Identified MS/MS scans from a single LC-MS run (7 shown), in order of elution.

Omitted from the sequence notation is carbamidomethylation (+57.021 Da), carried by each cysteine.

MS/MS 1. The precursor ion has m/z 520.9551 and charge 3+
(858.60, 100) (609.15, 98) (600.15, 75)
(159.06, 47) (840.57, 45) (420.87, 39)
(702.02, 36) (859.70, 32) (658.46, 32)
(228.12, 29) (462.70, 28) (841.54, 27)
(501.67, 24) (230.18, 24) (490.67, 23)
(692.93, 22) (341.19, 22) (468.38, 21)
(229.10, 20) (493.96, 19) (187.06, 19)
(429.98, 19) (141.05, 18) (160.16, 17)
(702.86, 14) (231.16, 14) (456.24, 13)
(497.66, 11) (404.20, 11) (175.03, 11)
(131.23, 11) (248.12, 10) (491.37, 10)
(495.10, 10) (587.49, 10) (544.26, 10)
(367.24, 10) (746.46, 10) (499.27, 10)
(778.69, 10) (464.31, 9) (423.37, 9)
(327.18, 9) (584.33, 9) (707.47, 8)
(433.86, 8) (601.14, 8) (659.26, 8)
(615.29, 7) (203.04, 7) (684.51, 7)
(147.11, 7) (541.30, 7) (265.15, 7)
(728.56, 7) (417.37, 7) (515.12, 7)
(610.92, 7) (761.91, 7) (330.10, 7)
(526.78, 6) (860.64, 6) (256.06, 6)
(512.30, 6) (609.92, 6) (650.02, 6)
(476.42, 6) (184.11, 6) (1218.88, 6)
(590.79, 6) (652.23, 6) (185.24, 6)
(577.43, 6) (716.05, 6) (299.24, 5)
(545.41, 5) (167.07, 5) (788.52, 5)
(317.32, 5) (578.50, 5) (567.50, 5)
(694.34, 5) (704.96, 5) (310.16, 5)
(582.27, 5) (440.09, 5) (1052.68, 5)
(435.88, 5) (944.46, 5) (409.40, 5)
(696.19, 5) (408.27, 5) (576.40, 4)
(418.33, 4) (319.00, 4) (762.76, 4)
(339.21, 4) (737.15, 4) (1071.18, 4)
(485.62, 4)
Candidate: ASSVETKPGASKVATK (prob. 99%)
Precursor error: -5.4 ppm
Backbone bonds with an ion: 9 of 15
Species: Homo sapiens
Residues the ladder does not order: P8-A14
Identified fragments: 147.11 y1, 248.12 y2, 858.60 y9, 429.98 y9 2+, 493.96 y10 2+, 544.26 y11 2+, 609.15 y12 2+, 658.46 y13 2+, 702.02 y14 2+, 468.38 y14 3+, 497.66 y15 3+, 159.06 b2, 230.18 y2-H2O, 692.93 y14-H2O 2+, 141.05 b2-H2O, 228.12 b3-H2O, 327.18 b4-H2O, 499.27 b11-H2O 2+, 131.23 a2, 859.70 y9 isotope

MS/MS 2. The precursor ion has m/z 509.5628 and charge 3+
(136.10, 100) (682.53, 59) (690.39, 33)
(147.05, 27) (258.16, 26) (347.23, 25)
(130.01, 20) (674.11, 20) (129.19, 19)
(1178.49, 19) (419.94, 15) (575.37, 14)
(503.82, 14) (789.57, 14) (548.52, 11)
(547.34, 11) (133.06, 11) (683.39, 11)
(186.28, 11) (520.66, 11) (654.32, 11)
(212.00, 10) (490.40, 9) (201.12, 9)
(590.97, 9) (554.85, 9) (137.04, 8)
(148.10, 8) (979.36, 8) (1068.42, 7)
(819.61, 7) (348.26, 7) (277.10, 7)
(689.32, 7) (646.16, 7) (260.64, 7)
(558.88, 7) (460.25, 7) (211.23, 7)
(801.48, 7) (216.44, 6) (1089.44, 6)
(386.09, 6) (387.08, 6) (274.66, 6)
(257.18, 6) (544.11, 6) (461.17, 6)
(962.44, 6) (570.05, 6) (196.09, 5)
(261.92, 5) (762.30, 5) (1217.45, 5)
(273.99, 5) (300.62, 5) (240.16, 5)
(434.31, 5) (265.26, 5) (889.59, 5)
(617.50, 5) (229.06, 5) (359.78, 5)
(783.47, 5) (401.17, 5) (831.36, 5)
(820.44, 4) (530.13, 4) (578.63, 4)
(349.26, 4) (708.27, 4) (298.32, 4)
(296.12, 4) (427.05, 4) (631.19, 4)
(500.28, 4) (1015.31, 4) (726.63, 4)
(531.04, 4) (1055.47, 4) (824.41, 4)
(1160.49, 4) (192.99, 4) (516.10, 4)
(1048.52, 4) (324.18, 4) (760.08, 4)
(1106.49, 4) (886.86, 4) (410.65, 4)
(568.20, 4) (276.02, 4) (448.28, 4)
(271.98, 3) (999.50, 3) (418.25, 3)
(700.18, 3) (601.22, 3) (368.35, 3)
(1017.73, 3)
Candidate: YGKAQCEDDLAEK (prob. 99%)
Precursor error: -3.5 ppm
Backbone bonds with an ion: 9 of 12
Species: Homo sapiens
Residues the ladder does not order: G2-K3, A4-Q5, A11-E12
Identified fragments: 147.05 y1, 347.23 y3, 460.25 y4, 575.37 y5, 690.39 y6, 979.36 y8, 490.40 y8 2+, 1178.49 y10, 682.53 y12 2+, 708.27 b6, 590.97 b10 2+, 129.19 y1-H2O, 258.16 y2-H2O, 503.82 precursor-H2O 3+, 136.10 imm. Y

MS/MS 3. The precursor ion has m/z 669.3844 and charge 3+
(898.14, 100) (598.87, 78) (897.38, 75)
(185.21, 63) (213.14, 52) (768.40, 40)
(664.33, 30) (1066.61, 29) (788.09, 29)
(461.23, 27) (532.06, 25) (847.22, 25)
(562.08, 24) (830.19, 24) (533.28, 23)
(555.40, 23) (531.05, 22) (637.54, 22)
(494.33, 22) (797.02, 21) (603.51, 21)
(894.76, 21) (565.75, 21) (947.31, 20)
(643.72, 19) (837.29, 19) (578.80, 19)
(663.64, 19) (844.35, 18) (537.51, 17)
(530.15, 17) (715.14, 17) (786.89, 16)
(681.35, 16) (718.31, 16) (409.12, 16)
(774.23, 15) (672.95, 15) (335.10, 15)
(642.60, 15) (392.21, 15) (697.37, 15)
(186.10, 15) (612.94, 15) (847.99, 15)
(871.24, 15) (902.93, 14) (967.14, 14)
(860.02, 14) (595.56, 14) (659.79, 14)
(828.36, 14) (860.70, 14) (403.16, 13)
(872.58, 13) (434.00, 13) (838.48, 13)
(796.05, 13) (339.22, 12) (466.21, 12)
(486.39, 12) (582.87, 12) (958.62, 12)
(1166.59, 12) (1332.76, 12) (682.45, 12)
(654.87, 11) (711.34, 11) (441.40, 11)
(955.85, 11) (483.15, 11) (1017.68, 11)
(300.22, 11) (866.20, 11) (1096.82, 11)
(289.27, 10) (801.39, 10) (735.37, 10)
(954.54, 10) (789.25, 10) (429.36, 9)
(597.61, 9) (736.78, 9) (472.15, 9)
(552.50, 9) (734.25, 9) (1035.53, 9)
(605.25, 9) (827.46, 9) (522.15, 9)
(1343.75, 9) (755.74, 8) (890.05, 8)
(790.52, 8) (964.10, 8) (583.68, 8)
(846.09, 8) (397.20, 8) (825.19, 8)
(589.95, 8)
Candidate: LVTTGVLKQTKGVGASGSFR (prob. 98%)
Precursor error: -0.3 ppm
Backbone bonds with an ion: 9 of 19
Species: Homo sapiens
Residues the ladder does not order: T4-G5, V6-Q9, T10-K11, G12-V13, G14-S16, S18-R20
Identified fragments: 409.12 y3, 466.21 y4, 681.35 y7, 837.29 y9, 1066.61 y11, 768.40 y15 2+, 847.22 y17 2+, 897.38 y18 2+, 598.87 y18 3+, 947.31 y19 2+, 213.14 b2, 472.15 b5, 664.33 y7-NH3, 397.20 b4-H2O, 185.21 a2, 718.31 y14 2+ or b15-H2O 2+, 838.48 y9 isotope

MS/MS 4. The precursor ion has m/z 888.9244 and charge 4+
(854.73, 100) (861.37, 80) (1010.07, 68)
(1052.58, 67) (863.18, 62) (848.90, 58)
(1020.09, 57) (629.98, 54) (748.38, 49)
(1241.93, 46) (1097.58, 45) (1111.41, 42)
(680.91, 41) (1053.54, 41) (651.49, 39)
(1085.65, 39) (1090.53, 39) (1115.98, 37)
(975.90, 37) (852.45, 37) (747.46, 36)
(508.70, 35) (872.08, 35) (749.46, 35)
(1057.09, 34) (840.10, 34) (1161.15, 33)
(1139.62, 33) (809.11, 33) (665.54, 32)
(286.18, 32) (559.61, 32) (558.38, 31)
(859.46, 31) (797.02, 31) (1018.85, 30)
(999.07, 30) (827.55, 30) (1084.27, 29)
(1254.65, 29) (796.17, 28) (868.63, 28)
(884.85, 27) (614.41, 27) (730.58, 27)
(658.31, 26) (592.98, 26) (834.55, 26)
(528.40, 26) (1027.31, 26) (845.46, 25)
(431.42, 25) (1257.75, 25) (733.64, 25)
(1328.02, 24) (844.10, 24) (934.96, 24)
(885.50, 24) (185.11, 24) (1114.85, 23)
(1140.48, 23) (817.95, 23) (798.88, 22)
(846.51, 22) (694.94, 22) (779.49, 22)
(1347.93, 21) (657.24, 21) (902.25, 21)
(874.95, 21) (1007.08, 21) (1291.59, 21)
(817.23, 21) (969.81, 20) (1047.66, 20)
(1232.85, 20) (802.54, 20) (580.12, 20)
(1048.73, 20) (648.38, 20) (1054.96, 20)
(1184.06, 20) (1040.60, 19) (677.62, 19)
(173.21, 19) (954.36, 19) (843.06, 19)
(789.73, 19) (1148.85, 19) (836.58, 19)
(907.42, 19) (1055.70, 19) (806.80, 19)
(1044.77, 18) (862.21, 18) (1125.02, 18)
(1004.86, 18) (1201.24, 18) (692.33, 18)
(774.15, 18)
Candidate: TALLESDEHTCPTCHQNDVSPDALIANKFLR (prob. 99%)
Precursor error: -2.5 ppm
Backbone bonds with an ion: 12 of 30
Species: Homo sapiens
Residues the ladder does not order: T1-A2, L4-E5, S6-E8, H9-T10, C11-C14, H15-Q16, N17-D18, V19-S20, P21-D22, A23-L24, A26-R31
Identified fragments: 748.38 y6, 861.37 y7, 431.42 y7 2+, 1257.75 y11, 558.38 y15 3+, 969.81 y17 2+, 1347.93 y23 2+, 173.21 b2, 286.18 b3, 528.40 b5, 859.46 b8, 1097.58 b10, 1055.70 b18 2+, 1254.65 b22 2+, 1148.85 y20 2+ or b20 2+, 862.21 y7 isotope

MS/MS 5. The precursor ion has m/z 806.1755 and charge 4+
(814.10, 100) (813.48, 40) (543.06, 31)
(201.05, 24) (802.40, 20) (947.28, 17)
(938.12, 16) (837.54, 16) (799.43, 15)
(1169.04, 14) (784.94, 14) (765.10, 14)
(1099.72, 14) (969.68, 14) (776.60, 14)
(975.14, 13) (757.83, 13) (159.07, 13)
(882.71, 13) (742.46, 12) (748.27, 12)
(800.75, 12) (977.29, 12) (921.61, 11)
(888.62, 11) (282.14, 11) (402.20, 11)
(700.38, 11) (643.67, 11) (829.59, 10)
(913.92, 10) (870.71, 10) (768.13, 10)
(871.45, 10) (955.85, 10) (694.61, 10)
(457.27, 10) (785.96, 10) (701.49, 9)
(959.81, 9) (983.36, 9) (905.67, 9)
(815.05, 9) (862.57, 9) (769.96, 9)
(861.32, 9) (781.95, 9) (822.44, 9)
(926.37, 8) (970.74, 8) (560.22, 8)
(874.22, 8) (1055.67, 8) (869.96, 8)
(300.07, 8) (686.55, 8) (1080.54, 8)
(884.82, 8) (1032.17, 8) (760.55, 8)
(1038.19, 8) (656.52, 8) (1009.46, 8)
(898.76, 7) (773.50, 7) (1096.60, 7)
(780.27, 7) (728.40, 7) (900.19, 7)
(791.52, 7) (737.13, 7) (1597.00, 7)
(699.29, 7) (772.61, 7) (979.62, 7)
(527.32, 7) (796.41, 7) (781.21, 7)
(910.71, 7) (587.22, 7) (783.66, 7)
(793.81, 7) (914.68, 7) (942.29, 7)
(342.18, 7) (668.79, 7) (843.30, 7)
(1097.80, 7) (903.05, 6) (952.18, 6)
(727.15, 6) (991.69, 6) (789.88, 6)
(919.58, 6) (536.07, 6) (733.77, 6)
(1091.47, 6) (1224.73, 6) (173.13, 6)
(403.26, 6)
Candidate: EAVEASKPKDVDLTLPGWGEWGGVGLKPSAK (prob. 99%)
Precursor error: -1.2 ppm
Backbone bonds with an ion: 13 of 30
Residues the ladder does not order: E1-A2, E4-S6, K7-D10, V11-D12, L13-T14, G17-E20, G25-K27, P28-K31
Identified fragments: 402.20 y4, 700.38 y7, 799.43 y8, 457.27 y10 2+, 1099.72 y11, 765.10 y15 2+, 813.48 y16 2+, 543.06 y16 3+, 869.96 y17 2+, 977.29 y19 2+, 975.14 y28 3+, 201.05 b2, 300.07 b3, 587.22 b6, 1055.67 b10, 742.46 b14 2+, 1597.00 b15, 282.14 b3-H2O, 173.13 a2, 159.07 imm. W

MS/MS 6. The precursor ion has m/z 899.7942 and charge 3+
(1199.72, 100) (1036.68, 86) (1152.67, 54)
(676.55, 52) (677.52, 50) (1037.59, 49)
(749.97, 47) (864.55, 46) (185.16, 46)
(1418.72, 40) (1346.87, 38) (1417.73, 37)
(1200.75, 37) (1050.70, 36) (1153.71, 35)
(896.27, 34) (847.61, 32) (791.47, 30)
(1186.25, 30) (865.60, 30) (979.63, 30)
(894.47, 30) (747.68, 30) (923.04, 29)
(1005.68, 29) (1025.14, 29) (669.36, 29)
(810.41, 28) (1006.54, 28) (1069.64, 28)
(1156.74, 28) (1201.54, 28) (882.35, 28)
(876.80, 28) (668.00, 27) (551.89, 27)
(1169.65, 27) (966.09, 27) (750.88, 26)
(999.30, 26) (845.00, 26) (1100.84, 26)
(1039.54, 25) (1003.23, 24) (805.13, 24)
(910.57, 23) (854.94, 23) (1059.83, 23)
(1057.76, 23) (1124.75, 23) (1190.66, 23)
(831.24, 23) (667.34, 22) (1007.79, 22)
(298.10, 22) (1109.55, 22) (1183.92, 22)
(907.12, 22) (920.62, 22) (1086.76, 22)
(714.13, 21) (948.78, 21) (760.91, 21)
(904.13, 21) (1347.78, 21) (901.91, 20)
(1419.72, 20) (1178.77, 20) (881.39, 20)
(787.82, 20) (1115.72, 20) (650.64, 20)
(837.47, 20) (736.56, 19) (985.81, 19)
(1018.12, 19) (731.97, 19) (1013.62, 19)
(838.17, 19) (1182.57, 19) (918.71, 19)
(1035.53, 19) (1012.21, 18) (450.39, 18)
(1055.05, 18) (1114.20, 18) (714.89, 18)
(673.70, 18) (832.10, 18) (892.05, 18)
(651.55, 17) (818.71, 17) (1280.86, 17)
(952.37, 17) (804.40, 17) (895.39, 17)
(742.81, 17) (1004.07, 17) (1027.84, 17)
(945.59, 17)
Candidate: IVDGSRFTEFKAFYGDTLVTGFAR (prob. 99%)
Precursor error: +0.3 ppm
Backbone bonds with an ion: 10 of 23
Species: Homo sapiens
Residues the ladder does not order: I1-R6, F7-E9, T17-T20, G21-R24
Identified fragments: 450.39 y4, 864.55 y8, 979.63 y9, 1036.68 y10, 1199.72 y11, 1346.87 y12, 1417.73 y13, 1035.53 y18 2+, 1005.68 b9, 1152.67 b10, 1280.86 b11, 676.55 b12 2+, 749.97 b13 2+, 1124.75 b20 2+, 185.16 a2, 865.60 y8 isotope, 1037.59 y10 isotope, 1153.71 b10 isotope, 1200.75 y11 isotope, 1347.78 y12 isotope, 1418.72 y13 isotope

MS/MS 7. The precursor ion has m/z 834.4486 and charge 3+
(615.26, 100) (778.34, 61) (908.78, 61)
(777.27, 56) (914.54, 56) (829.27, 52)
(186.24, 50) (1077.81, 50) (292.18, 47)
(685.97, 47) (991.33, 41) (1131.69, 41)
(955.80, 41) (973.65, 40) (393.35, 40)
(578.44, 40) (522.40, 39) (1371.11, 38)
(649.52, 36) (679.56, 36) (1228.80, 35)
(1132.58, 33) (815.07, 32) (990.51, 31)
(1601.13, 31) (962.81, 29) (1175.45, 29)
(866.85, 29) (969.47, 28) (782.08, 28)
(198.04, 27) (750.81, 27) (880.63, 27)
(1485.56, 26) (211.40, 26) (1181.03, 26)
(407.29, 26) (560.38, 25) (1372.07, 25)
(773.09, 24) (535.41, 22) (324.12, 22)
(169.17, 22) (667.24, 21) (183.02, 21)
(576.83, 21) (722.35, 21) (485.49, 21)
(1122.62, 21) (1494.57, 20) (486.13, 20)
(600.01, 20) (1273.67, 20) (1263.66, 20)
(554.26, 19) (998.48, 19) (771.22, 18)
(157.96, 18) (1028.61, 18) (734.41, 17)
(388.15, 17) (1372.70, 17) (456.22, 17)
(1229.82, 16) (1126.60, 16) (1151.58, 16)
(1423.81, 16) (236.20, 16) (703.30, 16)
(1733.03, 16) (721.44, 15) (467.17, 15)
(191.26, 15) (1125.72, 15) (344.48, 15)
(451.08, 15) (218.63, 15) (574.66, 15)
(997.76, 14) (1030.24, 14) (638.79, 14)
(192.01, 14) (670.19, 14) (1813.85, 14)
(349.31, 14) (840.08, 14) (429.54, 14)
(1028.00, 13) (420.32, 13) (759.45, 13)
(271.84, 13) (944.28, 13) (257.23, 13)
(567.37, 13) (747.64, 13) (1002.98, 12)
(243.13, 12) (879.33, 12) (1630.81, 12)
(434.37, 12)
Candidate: NAYKTPLLDDPVFIHPSSVLFK (prob. 99%)
Precursor error: -5.0 ppm
Backbone bonds with an ion: 8 of 21
Species: Homo sapiens
Residues the ladder does not order: N1-A2, K4-T5, P6-L8, V12-I14, H15-V19, L20-K22
Identified fragments: 407.29 y3, 914.54 y8, 1273.67 y11, 1371.11 y12, 685.97 y12 2+, 1601.13 y14, 962.81 y17 2+, 773.09 y20 3+, 186.24 b2, 349.31 b3, 578.44 b5, 1131.69 b10, 1228.80 b11, 615.26 b11 2+, 169.17 b2-NH3, 560.38 b5-H2O, 1132.58 b10 isotope, 1229.82 b11 isotope, 1372.07 y12 isotope

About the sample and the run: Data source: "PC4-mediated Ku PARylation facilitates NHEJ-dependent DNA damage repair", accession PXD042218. The sample was sourced from Homo sapiens. The study asks how the transcriptional cofactor PC4 promotes non-homologous end joining DNA repair and radioresistance in hepatocellular carcinoma cells. Endogenous PC4 was immunoprecipitated from Huh7 cells and its interacting proteins were identified by LC-MS/MS. Experimental condition: strain: Huh7; material: cell lysate; treatment: immunoprecipitation with anti-PC4 antibody; extract: anti-PC4 immunoprecipitate. Proteins were proteolysed with trypsin. Instrument used: Orbitrap Fusion. Fragmentation used: HCD. Fragment masses are of low resolution, good to about 0.5 m/z.